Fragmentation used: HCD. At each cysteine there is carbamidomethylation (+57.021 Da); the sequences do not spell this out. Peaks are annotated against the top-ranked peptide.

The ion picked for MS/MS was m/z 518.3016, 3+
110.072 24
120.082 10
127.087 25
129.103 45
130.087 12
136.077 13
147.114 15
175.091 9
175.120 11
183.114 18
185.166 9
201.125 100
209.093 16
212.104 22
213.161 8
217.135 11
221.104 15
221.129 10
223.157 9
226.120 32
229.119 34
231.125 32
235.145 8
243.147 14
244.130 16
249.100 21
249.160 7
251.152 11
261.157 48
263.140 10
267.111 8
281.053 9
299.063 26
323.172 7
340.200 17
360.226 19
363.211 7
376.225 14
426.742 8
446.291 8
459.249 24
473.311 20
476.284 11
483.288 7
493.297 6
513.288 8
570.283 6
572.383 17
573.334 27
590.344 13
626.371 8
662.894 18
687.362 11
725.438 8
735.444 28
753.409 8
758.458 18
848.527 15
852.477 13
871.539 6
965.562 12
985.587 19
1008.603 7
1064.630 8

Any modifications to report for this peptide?
No modification to report.

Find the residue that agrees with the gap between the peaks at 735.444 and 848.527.
They sit 113.083 apart, and that matches leucine or isoleucine (L/I) (residue mass 113.084).

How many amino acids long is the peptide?
It has 13 residues.

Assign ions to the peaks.
147.114: y1 +K
261.157: y2 +N
360.226: y3 +V
473.311: y4 +L
572.383: y5 +V
735.444: y6 +Y
848.527: y7 +I
985.587: y8 +H
493.297: y8(2+)
662.894: y11(2+) +PNK
229.119: b2 +VE
129.103: y1-18
130.087: y1-17
243.147: y2-18
244.130: y2-17
687.362: b6-18
201.125: a2
340.200: int PNK
376.225: int IYV
513.288: int HIYV
590.344: int PNKHI
753.409: int PNKHIY
110.072: H immonium
136.077: Y immonium

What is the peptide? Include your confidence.
#1 VEPNKHIYVLVNK (confidence 0.99)